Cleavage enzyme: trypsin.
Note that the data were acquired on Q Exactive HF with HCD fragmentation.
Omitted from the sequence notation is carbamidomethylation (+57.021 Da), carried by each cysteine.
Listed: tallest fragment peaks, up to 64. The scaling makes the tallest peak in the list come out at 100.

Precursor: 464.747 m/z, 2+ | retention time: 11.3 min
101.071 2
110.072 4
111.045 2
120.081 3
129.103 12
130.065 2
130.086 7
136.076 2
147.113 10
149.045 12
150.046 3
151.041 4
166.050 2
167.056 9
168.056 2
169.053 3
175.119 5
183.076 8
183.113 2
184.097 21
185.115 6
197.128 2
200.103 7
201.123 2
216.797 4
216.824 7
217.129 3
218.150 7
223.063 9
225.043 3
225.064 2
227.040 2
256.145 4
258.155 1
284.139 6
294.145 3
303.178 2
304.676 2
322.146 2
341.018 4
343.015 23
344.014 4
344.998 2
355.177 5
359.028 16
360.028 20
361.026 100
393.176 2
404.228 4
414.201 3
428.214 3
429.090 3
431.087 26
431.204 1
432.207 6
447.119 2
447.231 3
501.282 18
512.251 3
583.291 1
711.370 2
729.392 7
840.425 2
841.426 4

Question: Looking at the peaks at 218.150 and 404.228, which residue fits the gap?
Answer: Here the gap is 186.078, a match for tryptophan (W) with its residue mass of 186.079.

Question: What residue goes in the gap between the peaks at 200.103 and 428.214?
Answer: The gap is 228.111, which matches lysine (K) with succinylation, residue mass 228.111.

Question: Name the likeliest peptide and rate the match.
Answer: AQK[Succinyl]PWAK [0.99]

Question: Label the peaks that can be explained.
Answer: 501.282 y4 | 129.103 y1-H2O | 147.113 y1 | 183.076 b2-NH3 | 729.392 y5 | 200.103 b2 | 218.150 y2 | 130.086 y1-NH3 | 404.228 y3 | 428.214 b3 | 201.123 y2-NH3 | 840.425 y6-NH3 | 101.071 Imm-Q

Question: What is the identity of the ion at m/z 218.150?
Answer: The signal at m/z 218.150 is annotated y2: the last 2 residues (AK), charge 1+.

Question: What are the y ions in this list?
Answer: y1, y2, y3, y4 and y5.

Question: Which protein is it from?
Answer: Protein kinase C and casein kinase substrate in neurons protein 1 (Pacsin1, Q61644), residues 139 to 145 (shared; other genes: 1).